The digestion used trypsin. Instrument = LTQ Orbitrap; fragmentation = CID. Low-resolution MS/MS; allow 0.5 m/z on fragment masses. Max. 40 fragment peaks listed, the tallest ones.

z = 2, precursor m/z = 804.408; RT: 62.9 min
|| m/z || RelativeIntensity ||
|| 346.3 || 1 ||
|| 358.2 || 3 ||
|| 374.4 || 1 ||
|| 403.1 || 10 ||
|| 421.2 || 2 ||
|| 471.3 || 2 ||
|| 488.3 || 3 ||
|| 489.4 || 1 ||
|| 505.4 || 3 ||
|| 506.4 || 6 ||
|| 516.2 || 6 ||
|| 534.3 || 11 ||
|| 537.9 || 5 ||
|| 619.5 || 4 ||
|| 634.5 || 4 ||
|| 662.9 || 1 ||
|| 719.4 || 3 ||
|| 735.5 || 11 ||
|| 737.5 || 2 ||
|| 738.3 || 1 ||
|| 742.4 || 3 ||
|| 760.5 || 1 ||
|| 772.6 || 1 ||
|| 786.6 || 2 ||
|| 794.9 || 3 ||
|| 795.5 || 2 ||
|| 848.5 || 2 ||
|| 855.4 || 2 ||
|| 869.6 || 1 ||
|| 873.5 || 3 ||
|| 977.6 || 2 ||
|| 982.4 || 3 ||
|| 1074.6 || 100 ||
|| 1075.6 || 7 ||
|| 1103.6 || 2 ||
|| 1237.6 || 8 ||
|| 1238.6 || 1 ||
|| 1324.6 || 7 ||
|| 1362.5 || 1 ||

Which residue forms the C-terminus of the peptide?
Arginine (R).

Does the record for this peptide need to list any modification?
Negative.

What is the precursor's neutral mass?
By the relation M = (m/z − 1.00728) × 2, M is 1606.801 Da.

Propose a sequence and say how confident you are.
LGISYPEITEMQAR, high

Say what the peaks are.
1074.6 -> y9+ | 735.5 -> y6+ | 534.3 -> b5+ | 1237.6 -> y10+ | 1324.6 -> y11+ | 516.2 -> b5-H2O+ | 506.4 -> a5+ | 537.9 -> y9++ | 634.5 -> y5+ | 619.5 -> y10++ | 505.4 -> y4+ | 742.4 -> b7-H2O+ | 488.3 -> y4-NH3+ | 873.5 -> b8+ | 719.4 -> y12++ | 977.6 -> y8+ | 848.5 -> y7+ | 795.5 -> precursor-H2O++ | 1103.6 -> b10+ | 760.5 -> b7+ | 1238.6 -> y10+ 13C